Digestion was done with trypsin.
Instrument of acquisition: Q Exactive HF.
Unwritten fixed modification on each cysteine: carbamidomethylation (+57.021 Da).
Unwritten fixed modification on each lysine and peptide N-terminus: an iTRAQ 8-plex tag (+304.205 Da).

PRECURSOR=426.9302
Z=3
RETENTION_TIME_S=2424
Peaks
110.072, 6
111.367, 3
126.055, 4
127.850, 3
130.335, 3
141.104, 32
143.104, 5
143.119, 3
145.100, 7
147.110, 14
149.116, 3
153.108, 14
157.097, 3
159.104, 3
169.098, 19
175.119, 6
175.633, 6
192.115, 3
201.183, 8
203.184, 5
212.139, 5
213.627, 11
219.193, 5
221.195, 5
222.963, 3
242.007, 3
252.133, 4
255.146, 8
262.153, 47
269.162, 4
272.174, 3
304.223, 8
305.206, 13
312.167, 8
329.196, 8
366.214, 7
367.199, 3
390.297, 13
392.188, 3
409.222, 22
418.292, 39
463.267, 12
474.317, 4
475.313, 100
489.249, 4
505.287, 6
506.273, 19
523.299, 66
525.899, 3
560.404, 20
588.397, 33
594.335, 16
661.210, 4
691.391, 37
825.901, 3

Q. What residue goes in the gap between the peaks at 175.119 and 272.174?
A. The distance between the peaks is 97.055, which fits the residue mass of proline (P), 97.053.

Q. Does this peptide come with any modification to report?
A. The answer is no.

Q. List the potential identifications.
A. LGLPAPPGPR
Conf.: firm, 99%

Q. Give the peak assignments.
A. 141.104 (int(PA-CO)) | 169.098 (int(PA)) | 175.119 (y1) | 213.627 (y4++) | 252.133 (int(PPG)) | 255.146 (y2-NH3) | 262.153 (y5++) | 272.174 (y2) | 312.167 (y3-NH3) | 329.196 (y3) | 390.297 (a1) | 409.222 (y4-NH3) | 418.292 (b1) | 475.313 (b2) | 506.273 (y5-NH3) | 523.299 (y5) | 560.404 (a3) | 588.397 (b3) | 594.335 (y6) | 691.391 (y7)